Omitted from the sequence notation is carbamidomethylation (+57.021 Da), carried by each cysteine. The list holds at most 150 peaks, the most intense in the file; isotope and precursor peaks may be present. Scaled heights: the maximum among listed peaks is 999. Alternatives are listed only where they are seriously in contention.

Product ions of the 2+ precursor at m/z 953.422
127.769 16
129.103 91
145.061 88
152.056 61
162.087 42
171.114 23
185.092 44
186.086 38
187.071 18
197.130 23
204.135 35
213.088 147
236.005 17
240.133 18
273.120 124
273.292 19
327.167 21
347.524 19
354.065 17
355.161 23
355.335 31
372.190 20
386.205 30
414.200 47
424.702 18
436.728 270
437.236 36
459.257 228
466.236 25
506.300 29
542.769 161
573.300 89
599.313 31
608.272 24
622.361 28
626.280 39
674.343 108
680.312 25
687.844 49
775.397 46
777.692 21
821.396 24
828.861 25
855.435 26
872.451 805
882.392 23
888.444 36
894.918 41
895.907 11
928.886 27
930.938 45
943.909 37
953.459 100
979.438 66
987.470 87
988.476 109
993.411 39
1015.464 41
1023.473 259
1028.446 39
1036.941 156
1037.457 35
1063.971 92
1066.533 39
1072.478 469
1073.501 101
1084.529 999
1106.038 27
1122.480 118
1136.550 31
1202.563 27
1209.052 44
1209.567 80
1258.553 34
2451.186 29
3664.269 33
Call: ADAVS[+79.9663]GQLPDPTTNPSAGK (fairly confident, 90%)
Mods: phosphorylation on S5
Molecular formula: C76H125N22O33P
Calculated mass: 1904.8517 Da
Cleavages seen: 10 of 18
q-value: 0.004
Protein's organism: Homo sapiens
Measured neutral mass: 1904.829 Da
Specificity: one end was not made by the enzyme
What each peak is: 129.103 [y1-H2O]; 171.114 [int. AV]; 185.092 [int. PS]; 186.086 [int. GQ]; 187.071 [b2]; 204.135 [y2]; 213.088 [int. PD]; 414.200 [int. PTTN]; 436.728 [y9++]; 459.257 [y5]; 542.769 [y11++]; 573.300 [y6]; 599.313 [y12++]; 626.280 [int. PDPTTN]; 674.343 [y7]; 775.397 [y8]; 872.451 [y9]; 987.470 [y10]; 1084.529 [y11]

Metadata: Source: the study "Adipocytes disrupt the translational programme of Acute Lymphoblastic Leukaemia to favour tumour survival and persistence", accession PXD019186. Sample organism: Homo sapiens. Recorded for this sample: strain: Nalm-6; material: leukaemia cells isolated from co-culture; health: acute lymphoblastic leukaemia; medium: RPMI 1640 with 10% FBS; extract: phosphopeptides (TiO2 enrichment). Proteins were cut into peptides with trypsin. Measured on Q Exactive.